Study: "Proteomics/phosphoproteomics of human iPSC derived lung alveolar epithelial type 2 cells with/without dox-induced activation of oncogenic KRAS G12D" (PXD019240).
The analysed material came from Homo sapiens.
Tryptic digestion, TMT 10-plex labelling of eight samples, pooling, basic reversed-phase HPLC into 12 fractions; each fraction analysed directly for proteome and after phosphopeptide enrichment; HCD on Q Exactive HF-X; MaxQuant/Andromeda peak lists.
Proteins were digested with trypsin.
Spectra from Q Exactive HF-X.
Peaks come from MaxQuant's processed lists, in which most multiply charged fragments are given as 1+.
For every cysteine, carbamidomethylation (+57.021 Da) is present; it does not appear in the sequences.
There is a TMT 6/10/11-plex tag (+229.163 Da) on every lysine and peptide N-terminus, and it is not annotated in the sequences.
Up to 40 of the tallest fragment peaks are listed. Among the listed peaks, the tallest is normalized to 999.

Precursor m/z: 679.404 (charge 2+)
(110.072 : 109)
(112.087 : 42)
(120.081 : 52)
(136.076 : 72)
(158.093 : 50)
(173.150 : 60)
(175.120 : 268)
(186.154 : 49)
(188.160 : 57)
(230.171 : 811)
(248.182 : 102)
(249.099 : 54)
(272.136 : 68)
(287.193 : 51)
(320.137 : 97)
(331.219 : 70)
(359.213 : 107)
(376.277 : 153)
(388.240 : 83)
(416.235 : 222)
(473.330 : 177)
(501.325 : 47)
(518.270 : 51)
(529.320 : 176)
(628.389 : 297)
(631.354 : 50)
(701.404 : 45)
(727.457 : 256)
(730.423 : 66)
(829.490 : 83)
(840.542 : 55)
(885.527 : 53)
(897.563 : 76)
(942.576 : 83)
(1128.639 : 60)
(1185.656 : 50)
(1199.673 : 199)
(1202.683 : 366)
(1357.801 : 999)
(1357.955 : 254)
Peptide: GEIVVIGATNR, almost certain
Elemental formula: C56[13C]4H105N16[15N]O18
Intensity explained: 64%
Cleavages seen: 8 of 10
Order not fixed by the main ion series: A8-N10
Ions assigned:
- 112.09: imm R-NH3
- 158.09: y1-NH3+
- 175.12: y1+
- 230.17: tag ion
- 272.14: y2-NH3+
- 287.19: b1+
- 388.24: a2+
- 416.24: b2+
- 501.33: a3+
- 518.27: y5+
- 529.32: b3+
- 628.39: b4+
- 631.35: y6+
- 727.46: b5+
- 730.42: y7+
- 829.49: y8+
- 840.54: b6+
- 897.56: b7+
- 942.58: y9+
- 1357.80: prec+